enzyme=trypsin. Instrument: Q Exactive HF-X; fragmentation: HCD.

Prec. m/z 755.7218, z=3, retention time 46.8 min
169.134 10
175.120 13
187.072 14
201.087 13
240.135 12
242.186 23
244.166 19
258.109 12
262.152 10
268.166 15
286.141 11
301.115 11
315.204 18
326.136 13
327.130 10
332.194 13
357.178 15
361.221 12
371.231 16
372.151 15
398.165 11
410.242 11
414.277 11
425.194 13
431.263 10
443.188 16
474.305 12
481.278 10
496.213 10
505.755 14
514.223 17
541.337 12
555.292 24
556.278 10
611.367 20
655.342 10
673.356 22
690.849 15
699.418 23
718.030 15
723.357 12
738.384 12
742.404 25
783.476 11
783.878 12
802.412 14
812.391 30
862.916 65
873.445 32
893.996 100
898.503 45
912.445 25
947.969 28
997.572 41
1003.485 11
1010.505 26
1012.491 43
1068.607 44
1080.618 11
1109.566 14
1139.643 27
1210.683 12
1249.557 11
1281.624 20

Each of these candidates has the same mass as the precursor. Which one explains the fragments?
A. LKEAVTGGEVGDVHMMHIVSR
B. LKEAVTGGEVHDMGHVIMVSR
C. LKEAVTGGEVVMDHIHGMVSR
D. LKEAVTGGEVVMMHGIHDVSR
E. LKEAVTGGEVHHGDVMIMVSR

Candidate A: LKEAVTGGEVGDVHMMHIVSR. The b and y ion matches total 22 for A, 15 for B, 14 for C, 15 for D and 14 for E.

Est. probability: 0.99
Peak identities: y1 +R at 175.12, y2 +S at 262.15, y3 +V at 361.22, y4 +I at 474.31, y5 +H at 611.37, y6 +M at 742.40, y7 +M at 873.45, y8 +H at 1010.51, y8^2 at 505.76, y9 +V at 1109.57, y9^2 at 555.29, y11 +GD at 1281.62, y12^2 +V at 690.85, y14^2 +GE at 783.88, y15^2 +G at 812.39, y16^2 +T at 862.92, y17^2 +V at 912.45, y18^2 +A at 947.97, y19^2 +E at 1012.49, y20^3 +K at 718.03, b2 +LK at 242.19, b3 +E at 371.23, b5 +AV at 541.34, y19-H2O^2 at 1003.49, internal GE at 187.07, internal EA at 201.09, internal GEV at 286.14
Probably mixed in: GGGEAAAVDAQAVVAPK (2+, m/z 755.90): y2 at 244.17, b4 at 301.12, y3 at 315.20, b5 at 372.15, b6 at 443.19, b7 at 514.22, y8 at 783.48, y9 at 898.50, y10 at 997.57, y11 at 1068.61, y12 at 1139.64, y13 at 1210.68